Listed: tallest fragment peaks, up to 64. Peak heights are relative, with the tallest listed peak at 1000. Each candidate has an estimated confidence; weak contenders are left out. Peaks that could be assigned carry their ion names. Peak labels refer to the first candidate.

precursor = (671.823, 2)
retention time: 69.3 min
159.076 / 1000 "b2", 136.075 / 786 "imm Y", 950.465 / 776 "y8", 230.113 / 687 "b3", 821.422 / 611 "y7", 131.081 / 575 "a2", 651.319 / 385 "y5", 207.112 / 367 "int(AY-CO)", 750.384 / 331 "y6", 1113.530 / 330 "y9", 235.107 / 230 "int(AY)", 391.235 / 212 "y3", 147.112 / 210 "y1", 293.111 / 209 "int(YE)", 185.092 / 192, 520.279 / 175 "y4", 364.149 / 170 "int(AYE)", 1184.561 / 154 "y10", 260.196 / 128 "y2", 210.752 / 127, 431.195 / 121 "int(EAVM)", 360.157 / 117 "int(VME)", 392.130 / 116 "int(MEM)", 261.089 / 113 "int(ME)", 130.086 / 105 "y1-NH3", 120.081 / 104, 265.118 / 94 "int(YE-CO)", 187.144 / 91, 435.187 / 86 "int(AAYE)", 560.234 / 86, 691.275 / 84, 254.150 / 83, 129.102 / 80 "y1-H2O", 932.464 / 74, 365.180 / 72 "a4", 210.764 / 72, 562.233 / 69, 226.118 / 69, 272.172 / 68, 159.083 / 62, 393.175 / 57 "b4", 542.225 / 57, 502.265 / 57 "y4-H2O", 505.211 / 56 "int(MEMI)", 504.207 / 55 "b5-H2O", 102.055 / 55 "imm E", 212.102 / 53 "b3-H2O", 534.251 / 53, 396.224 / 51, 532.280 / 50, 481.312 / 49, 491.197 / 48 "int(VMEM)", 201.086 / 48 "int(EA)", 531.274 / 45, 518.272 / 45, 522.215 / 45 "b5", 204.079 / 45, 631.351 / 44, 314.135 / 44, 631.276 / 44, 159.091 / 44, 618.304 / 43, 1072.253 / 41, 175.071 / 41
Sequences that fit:
#1 SAAYEAVMEMIK (0.99)
Mods: none | Order not fixed by the main ion series: S1-A2

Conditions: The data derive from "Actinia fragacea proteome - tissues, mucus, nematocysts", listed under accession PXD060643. Derived from Actinia fragacea. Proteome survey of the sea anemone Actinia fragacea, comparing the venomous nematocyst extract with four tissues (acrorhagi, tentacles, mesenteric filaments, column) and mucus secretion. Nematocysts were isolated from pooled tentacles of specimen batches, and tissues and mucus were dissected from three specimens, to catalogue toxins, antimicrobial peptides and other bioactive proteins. enzyme=trypsin. Tandem mass spectra were obtained on Q Exactive HF.